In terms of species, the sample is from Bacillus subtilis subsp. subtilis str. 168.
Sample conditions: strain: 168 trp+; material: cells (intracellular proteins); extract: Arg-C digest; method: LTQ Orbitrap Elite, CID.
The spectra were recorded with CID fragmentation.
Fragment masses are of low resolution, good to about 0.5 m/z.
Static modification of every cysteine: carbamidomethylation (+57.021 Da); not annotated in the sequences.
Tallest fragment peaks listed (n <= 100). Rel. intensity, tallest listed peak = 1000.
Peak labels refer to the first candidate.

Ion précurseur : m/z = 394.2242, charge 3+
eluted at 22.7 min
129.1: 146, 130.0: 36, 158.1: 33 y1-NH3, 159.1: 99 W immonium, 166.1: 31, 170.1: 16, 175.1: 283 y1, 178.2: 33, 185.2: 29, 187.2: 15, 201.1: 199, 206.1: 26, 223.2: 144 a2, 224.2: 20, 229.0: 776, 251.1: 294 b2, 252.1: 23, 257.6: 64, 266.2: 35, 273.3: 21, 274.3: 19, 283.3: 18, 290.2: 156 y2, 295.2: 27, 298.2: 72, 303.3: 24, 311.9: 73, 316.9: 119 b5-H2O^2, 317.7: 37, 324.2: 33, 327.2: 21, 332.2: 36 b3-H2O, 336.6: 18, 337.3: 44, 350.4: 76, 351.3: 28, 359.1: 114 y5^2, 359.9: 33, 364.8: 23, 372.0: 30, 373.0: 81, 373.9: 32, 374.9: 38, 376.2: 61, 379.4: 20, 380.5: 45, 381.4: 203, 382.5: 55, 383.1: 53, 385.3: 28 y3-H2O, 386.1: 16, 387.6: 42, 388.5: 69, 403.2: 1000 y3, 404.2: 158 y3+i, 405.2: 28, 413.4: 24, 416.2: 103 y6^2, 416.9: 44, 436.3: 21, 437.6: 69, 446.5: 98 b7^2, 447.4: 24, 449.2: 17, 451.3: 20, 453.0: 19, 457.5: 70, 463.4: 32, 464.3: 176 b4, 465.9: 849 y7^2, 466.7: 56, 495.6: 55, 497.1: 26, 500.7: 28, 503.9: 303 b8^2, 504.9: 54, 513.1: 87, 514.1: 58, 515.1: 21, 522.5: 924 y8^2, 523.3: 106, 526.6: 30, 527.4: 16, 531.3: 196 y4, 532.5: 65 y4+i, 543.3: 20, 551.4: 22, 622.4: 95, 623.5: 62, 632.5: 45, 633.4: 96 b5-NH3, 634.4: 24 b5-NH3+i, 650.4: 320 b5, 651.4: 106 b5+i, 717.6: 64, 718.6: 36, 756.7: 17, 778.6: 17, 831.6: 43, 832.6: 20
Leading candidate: HLVNWKLDR
ID confidence: almost certain
PTMs: none
Chemical formula: C54H85N17O13
Calculated mass: 1179.6513 Da
Precursor error: -0.4 ppm
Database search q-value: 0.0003
Protein match: Transcription antitermination protein NusB (nusB, P54520)
Protein positions: 62-70
Species: Bacillus subtilis
Precursor neutral mass: 1179.651 Da